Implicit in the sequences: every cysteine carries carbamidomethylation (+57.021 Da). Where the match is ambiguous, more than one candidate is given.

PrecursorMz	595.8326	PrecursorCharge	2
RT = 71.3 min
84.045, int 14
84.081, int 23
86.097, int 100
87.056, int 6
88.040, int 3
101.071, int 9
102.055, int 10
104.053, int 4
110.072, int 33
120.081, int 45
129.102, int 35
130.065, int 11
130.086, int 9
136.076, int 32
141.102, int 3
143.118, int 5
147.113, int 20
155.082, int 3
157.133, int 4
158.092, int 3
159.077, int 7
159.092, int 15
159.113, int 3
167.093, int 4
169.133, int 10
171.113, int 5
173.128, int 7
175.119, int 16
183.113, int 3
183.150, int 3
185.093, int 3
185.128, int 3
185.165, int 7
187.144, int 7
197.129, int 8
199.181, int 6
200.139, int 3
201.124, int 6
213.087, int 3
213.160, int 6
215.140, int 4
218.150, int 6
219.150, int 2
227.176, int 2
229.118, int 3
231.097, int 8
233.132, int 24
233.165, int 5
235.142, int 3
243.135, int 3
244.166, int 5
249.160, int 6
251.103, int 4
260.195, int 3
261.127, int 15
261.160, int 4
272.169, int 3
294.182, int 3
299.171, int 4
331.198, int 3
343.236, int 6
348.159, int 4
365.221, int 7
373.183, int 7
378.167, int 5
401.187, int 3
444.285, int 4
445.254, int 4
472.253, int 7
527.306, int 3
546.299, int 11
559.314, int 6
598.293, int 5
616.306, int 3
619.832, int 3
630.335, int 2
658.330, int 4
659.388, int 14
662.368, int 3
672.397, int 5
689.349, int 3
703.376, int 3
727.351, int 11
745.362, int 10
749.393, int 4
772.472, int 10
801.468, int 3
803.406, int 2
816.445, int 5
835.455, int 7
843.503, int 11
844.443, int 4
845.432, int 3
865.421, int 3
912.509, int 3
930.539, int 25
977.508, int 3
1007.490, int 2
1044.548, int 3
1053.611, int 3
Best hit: M(+15.99)LSALLTGVNR
Reliability: 99%
Modified residues: oxidation on M1; Molecular formula: C50H91N15O16S; Precursor error: +1.5 ppm; Intensity explained: 31%; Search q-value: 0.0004; Organism: Homo sapiens; Observed mass: 1189.651 Da
Interpreted peaks:
- 175.119: y1
- 445.254: y4
- 546.299: y5
- 659.388: y6
- 772.472: y7
- 843.503: y8
- 930.539: y9
- 261.127: b2
- 348.159: b3
- 158.092: y1-NH3
- 197.129: b2-CH4SO
- 401.187: b4-H2O
- 233.132: a2
- 86.097: imm(L/I)
- 87.056: imm(N)
- 104.053: imm(M)

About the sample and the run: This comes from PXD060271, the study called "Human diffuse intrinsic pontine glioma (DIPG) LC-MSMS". This sample is of Homo sapiens origin. Conditions of this sample: material: cells; extract: anti-Flag immunoprecipitation. For digestion, trypsin was used. Spectra from Q Exactive HF, fragmentation method HCD.